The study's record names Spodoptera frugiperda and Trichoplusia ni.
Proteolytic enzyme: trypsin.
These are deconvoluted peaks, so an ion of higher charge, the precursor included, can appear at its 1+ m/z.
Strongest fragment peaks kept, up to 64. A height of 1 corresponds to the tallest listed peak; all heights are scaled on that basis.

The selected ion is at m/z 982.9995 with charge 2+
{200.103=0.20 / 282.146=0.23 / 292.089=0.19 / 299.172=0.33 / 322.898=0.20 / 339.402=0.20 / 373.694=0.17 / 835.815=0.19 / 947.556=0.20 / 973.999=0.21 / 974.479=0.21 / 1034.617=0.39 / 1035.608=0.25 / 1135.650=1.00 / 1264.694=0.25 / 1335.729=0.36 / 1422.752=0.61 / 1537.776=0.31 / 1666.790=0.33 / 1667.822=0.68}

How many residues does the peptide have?
It contains 18 residues.

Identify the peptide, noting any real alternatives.
QAVEDSAETSGLQLFITR, probability 99%

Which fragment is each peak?
200.103: b2; 282.146: b3-NH3; 299.172: b3; 947.556: y8; 973.999: precursor-H2O²⁺; 974.479: precursor-NH3²⁺; 1135.650: y10; 1264.694: y11; 1335.729: y12; 1422.752: y13; 1537.776: y14

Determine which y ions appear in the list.
y8, y10, y11, y12, y13 and y14.

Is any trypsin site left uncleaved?
Zero missed sites.

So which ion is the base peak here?
The peak at m/z 1135.650 belongs to y10, i.e. the last 10 residues (TSGLQLFITR), charge 1+.